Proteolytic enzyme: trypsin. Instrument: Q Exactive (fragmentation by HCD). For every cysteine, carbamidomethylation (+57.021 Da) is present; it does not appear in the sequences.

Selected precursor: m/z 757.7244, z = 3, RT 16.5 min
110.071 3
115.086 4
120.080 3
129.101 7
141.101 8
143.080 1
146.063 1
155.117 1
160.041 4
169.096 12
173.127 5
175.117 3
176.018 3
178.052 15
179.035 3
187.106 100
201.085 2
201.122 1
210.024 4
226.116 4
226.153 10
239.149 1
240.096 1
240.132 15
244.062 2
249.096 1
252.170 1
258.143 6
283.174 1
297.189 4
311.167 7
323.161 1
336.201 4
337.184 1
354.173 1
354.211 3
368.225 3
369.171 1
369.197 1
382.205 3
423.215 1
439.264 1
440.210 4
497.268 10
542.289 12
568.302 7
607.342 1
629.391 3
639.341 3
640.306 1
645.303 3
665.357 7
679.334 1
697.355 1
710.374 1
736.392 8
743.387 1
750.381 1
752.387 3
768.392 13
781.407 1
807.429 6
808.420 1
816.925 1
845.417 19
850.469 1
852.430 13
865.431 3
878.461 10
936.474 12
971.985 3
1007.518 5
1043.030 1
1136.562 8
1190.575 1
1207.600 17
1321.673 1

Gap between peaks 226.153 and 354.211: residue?
The gap comes to 128.058. The residue that fits is glutamine (Q), residue mass 128.059.

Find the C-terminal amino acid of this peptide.
Alanine, symbol A.

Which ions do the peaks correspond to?
y2	187.106
y3	258.143
y7	568.302
y8	639.341
b2	226.153
b3	354.211
b6	697.355
b7	768.392
b9	936.474
b10	1007.518
b11	1136.562
b12	1207.600
b15++	752.387
b16++	816.925
b17++	852.430
b20++	971.985
b22++	1043.030
y3-H2O	240.132
y4-H2O	311.167
b3-H2O	336.201
b3-NH3	337.184
b3-NH3++	169.096
b7-H2O	750.381
b12-NH3	1190.575
b15-H2O++	743.387
int. AA-CO	115.086
int. AA	143.080
int. AE	201.085
int. PQ	226.116
int. APK	297.189
int. PQQ	354.173
int. APKA	368.225
int. PAAE	369.171
int. PAAAA	382.205
int. PAAEA	440.210
int. PKAEA	497.268

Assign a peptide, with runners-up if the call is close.
KPQQQSAPAAEAPKAEAPAAAAPA
Match probability: 0.99
Next best: none found

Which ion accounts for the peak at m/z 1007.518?
The peak at m/z 1007.518 belongs to b10, i.e. the first 10 residues (KPQQQSAPAA), charge 1+.

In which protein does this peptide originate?
Small ribosomal subunit protein uS3 (rpsC, Q9L0D4), residues 247 to 270.

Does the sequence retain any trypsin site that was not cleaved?
missed=1; after K14.

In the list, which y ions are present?
y2, y3, y7 and y8.